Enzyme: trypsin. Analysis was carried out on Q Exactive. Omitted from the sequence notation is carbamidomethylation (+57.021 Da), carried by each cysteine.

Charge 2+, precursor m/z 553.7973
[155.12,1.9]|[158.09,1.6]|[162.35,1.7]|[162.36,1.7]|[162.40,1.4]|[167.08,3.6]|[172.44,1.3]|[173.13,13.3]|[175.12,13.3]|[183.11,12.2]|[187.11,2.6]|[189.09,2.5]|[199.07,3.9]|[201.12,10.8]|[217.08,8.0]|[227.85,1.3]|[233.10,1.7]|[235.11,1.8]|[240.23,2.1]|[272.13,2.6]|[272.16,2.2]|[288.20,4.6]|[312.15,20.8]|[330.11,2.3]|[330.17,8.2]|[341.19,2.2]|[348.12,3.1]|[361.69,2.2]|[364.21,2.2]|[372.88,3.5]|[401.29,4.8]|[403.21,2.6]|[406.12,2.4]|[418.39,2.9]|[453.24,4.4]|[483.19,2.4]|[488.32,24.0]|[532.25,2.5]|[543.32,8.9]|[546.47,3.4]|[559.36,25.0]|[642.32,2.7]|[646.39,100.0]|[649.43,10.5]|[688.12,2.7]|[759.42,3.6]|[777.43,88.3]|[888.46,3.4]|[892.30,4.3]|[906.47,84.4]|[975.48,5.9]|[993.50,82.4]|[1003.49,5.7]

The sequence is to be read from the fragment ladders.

At charge 2+, a precursor m/z of 553.7973 gives a neutral mass of 1105.580 Da.

y series | from C-terminus | start H2O + H+ (19.018):
y1 175.12: +156.10 = R
y2 288.20: +113.08 = L/I
y3 401.29: +113.09 = L/I
y4 488.32: +87.03 = S
y5 559.36: +71.04 = A
y6 646.39: +87.03 = S
y7 777.43: +131.04 = M
y8 906.47: +129.04 = E
y9 993.50: +87.03 = S
The last y ion falls 113.09 short of MH+, which corresponds to L/I

Reading from the N-terminal end, the b series starts at a proton (1.007):
b2 201.12: +200.11 = tentatively L/I + S, or T + V, order unknown
b3 330.17: +129.05 = E

The peptide comes out as LSEMSASLLR, calculated mass 1105.580 Da. Note that the steps do not separate L from I.

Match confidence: 0.99
Fragment assignments: 175.12 y1; 288.20 y2; 401.29 y3; 488.32 y4; 559.36 y5; 646.39 y6; 777.43 y7; 906.47 y8; 993.50 y9; 201.12 b2; 330.17 b3; 158.09 y1-NH3; 759.42 y7-H2O; 888.46 y8-H2O; 975.48 y9-H2O; 183.11 b2-H2O; 312.15 b3-H2O; 173.13 a2; 189.09 internal-SE-CO; 199.07 internal-SE-H2O; 217.08 internal-SE; 272.16 internal-ASL; 330.11 internal-SEM-H2O; 348.12 internal-SEM